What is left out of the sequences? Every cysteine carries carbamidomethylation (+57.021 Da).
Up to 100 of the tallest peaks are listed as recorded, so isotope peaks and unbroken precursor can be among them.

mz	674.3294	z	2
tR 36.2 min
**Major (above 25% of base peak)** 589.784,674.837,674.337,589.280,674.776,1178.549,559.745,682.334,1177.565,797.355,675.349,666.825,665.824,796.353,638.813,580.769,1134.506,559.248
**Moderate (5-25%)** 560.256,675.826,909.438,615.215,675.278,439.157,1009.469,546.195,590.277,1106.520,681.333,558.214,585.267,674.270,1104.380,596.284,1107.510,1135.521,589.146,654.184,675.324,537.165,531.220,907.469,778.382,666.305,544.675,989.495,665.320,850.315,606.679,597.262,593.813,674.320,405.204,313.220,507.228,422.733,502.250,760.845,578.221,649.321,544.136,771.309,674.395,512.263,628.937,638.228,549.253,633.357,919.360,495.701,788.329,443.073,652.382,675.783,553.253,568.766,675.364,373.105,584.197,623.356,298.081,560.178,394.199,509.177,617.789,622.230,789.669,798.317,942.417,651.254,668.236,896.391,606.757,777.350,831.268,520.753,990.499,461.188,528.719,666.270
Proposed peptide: AVAS(-h2o)QLDCNFLK (probable)
Modified residues: dehydration on S4 | Error: -15.6 ppm | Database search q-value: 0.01 | Stretches of unproven order: S4-Q5, C8-K12
Peak annotations: 580.769 = y10-NH3++, 589.280 = y10++, 638.813 = y11++, 649.321 = b7-H2O+, 665.320 = parent-H2O++, 665.824 = parent-NH3++, 674.337 = parent++, 674.837 = parent++ 13C, 681.333 = y5+, 796.353 = y6+, 909.438 = y7+, 1106.520 = y9+, 1177.565 = y10+

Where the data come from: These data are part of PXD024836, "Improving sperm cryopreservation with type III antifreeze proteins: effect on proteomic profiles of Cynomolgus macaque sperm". Recorded for this sample: organism: Macaca fascicularis; material: sperm. Digest: trypsin. The instrument in this experiment was timsTOF Pro.